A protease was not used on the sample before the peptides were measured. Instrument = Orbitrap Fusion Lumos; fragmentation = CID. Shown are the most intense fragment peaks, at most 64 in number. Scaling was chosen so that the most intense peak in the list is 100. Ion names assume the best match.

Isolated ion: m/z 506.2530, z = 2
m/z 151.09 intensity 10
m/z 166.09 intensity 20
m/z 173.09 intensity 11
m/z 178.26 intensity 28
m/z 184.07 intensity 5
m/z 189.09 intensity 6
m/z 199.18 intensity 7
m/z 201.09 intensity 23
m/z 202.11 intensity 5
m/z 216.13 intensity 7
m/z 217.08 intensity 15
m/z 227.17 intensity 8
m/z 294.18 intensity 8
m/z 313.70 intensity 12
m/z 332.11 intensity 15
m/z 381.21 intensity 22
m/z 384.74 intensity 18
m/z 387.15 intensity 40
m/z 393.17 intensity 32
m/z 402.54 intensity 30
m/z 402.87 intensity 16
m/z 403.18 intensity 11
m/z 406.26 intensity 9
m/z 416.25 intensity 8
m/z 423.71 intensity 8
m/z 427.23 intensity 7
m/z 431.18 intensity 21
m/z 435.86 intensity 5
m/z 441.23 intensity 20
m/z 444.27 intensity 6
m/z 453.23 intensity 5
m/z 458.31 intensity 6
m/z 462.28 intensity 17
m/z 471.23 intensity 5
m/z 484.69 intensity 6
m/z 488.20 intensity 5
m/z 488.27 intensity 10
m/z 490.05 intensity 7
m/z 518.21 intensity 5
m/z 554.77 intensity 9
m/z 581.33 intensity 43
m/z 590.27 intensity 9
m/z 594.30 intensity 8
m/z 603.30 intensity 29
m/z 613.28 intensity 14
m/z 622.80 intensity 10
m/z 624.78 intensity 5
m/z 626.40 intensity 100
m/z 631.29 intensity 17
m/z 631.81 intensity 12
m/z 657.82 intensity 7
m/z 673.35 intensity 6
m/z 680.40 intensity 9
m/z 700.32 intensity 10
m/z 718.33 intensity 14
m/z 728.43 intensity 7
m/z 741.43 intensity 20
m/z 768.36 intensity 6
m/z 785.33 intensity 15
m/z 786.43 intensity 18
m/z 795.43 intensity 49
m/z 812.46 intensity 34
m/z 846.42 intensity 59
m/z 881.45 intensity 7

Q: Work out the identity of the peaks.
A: 166.09 y1 | 189.09 a2 | 217.08 b2 | 294.18 y2 | 332.11 b3 | 381.21 y3 | 403.18 a4 | 416.25 int SISK | 423.71 b8^2 | 431.18 b4 | 518.21 b5 | 581.33 y5 | 603.30 a6 | 613.28 b6-18 | 631.29 b6 | 680.40 y6 | 700.32 b7-18 | 718.33 b7 | 795.43 y7 | 846.42 b8

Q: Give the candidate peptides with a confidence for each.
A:
#1 SEDVSISKF (confidence 0.99)

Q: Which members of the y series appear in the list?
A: y1, y2, y3, y5, y6 and y7.

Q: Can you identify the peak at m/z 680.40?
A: m/z 680.40, ion y6, the last 6 residues (VSISKF), charge 1+.